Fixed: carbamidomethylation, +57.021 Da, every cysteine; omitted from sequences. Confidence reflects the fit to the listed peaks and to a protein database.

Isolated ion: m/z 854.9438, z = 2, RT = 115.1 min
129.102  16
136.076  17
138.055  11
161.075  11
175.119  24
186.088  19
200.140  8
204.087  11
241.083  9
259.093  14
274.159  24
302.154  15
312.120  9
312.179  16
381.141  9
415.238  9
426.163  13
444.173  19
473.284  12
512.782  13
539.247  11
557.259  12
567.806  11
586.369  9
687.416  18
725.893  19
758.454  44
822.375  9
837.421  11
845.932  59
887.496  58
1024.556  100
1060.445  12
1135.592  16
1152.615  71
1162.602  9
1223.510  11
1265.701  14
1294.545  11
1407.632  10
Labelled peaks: 175.119 -> y1+ +R | 473.284 -> y4+ +ANL | 586.369 -> y5+ +L | 687.416 -> y6+ +T | 758.454 -> y7+ +A | 887.496 -> y8+ +E | 1024.556 -> y9+ +H | 512.782 -> y9++ | 1152.615 -> y10+ +Q | 1265.701 -> y11+ +I | 725.893 -> y13++ +AN | 259.093 -> b2+ +EE | 444.173 -> b4+ +AN | 557.259 -> b5+ +I | 822.375 -> b7+ +QH | 1135.592 -> y10-NH3+ | 567.806 -> y10-H2O++ | 241.083 -> b2-H2O+ | 312.120 -> b3-H2O+ | 426.163 -> b4-H2O+ | 539.247 -> b5-H2O+ | 845.932 -> prec-H2O++ | 186.088 -> AN internal
ID: EEANIQHEATLANLR, 0.99
Chemical formula: C71H117N23O26; Calculated monoisotopic mass: 1707.8540 Da; Mass error: +11.1 ppm; Share of listed intensity explained: 73%; Bond coverage: 10 of 14; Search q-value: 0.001; Observed mass: 1707.873 Da; Cleavage: one end was not made by the enzyme

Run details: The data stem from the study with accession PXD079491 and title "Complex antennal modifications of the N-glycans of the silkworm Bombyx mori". Source organism: Bombyx mori. The peptides come from proteins digested with trypsin. Instrument: Q Exactive HF, HCD.